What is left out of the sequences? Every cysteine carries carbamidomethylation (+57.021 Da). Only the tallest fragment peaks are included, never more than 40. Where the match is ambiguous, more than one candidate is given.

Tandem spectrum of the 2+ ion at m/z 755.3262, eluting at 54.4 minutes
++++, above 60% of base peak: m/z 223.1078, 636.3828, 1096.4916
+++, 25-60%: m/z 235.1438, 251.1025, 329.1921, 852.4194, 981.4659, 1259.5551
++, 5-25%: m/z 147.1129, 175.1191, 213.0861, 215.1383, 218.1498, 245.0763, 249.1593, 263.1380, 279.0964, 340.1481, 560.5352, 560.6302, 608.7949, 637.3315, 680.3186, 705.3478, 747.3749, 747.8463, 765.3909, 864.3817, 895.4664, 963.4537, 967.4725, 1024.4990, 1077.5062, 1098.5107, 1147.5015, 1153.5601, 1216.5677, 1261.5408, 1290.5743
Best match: SYYDESQGEIYR (99%)
Modified residues: none
Theoretical neutral mass: 1508.6420 Da
Error: -2.7 ppm
Bond coverage: 7 of 11
Protein match: Protein MEMO1 (MEMO1, Q9Y316)
Protein positions: 200-211
Taxon: Homo sapiens
Neutral mass: 1508.638 Da
Identified fragments: 175.1191 y1 | 223.1078 a2 | 245.0763 DE internal | 251.1025 b2 | 279.0964 YD internal | 637.3315 y5 | 747.3749 y6-H2O | 765.3909 y6 | 852.4194 y7 | 963.4537 y8-H2O | 981.4659 y8 | 1096.4916 y9 | 1259.5551 y10

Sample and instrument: Source species: Homo sapiens. Experimental condition: strain: NB4; material: cells; medium: RPMI-1640; method: label-free nanoLC-MS/MS, Q Exactive, Top10 HCD. The method of fragmentation was HCD.